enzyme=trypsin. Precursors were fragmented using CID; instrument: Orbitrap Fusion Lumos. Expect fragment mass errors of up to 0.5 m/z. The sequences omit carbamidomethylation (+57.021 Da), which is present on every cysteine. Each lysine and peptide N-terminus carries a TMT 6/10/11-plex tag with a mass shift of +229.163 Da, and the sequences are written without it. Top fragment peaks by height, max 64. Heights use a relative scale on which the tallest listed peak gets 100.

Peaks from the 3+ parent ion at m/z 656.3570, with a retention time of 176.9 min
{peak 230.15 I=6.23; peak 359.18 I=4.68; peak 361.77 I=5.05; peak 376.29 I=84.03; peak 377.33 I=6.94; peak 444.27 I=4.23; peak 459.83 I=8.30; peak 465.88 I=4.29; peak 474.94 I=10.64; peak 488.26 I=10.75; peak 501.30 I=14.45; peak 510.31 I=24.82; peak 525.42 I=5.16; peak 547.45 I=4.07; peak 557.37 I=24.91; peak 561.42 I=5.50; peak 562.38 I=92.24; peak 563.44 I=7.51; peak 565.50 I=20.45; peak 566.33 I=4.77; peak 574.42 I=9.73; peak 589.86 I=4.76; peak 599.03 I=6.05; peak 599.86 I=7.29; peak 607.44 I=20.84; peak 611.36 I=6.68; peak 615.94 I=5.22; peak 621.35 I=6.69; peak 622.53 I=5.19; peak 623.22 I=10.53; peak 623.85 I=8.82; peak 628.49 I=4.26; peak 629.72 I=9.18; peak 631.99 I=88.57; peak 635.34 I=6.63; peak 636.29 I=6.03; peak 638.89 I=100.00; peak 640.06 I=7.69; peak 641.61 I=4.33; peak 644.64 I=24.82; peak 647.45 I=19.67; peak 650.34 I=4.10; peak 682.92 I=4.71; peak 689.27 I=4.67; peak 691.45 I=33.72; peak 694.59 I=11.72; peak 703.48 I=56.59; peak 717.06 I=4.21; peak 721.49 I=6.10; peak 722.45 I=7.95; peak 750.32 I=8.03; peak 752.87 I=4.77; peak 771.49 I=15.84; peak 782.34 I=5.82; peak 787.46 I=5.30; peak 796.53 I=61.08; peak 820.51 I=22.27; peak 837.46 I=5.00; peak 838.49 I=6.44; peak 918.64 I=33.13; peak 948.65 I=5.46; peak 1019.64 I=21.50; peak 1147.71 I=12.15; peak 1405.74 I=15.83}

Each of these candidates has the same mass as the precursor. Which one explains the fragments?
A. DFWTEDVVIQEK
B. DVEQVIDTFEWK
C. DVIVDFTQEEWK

It is C, DVIVDFTQEEWK.

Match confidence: 0.99
Fragment annotation:
- 376.29: y1
- 377.33: y1 isotope
- 444.27: b2
- 459.83: b6++
- 474.94: y5++
- 501.30: b7-H2O++
- 510.31: b7++
- 525.42: y6++
- 557.37: b3
- 562.38: y2
- 563.44: y2 isotope
- 565.50: b8-H2O++
- 574.42: b8++
- 589.86: y7-H2O++
- 599.03: y7++
- 628.49: a4
- 638.89: b9++
- 647.45: y8-H2O++
- 691.45: y3
- 694.59: b10-H2O++
- 703.48: b10++
- 771.49: b5
- 787.46: b11-H2O++
- 796.53: b11++
- 820.51: y4
- 918.64: b6
- 948.65: y5
- 1019.64: b7
- 1147.71: b8
- 1405.74: b10